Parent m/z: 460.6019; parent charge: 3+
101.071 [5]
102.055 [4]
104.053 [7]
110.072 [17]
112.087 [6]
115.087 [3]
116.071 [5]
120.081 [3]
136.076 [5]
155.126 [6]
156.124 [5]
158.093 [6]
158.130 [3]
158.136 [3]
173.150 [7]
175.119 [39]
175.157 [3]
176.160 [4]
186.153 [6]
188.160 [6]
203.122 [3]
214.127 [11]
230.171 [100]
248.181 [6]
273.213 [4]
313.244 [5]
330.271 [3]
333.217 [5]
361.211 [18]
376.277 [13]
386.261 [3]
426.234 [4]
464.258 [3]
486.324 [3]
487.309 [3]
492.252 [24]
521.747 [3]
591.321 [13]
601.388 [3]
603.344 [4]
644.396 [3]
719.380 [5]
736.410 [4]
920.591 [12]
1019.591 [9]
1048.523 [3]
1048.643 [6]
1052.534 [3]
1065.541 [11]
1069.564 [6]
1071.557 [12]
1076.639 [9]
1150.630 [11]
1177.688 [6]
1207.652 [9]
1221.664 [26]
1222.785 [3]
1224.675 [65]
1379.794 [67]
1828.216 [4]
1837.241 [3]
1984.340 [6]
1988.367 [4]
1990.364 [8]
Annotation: {"y1": 175.119, "y6": 1019.591, "b1": 361.211, "b2": 492.252, "b3": 591.321, "b4": 719.380, "b5": 1076.639, "b6^2": 603.344, "y1-17": 158.093, "y3-17": 644.396, "a1": 333.217, "a2": 464.258, "a5": 1048.643, "parent": 1379.794, "imm. Q": 101.071, "imm. E": 102.055, "imm. M": 104.053, "imm. R-17": 112.087, "intact tag": 230.171}
Ranking:
1) (+229.16)-MMVQK(+229.16)ER (prob. 99%)
Monoisotopic mass: 1378.7831 Da | Mass error: +0.6 ppm | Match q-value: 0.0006 | Protein: Multifunctional protein CAD (CAD, P27708) | Residues: 1949-1955 | Taxon: Homo sapiens | Neutral mass: 1378.784 Da | Stretches of unproven order: none

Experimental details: The specimen is from Homo sapiens. Experimental condition: strain: iPSC line with NKX2-1 GFP and SFTPC tdTomato reporters; material: iPSC-derived alveolar epithelial type 2 cells; genotype: doxycycline-inducible KRAS G12D in AAVS1; extract: whole proteome; tmt mix: doxycycline vs vehicle. The digest was prepared with trypsin. Measurements were performed with Q Exactive HF-X as the instrument. The software merged each recognised isotope cluster into one peak at charge 1.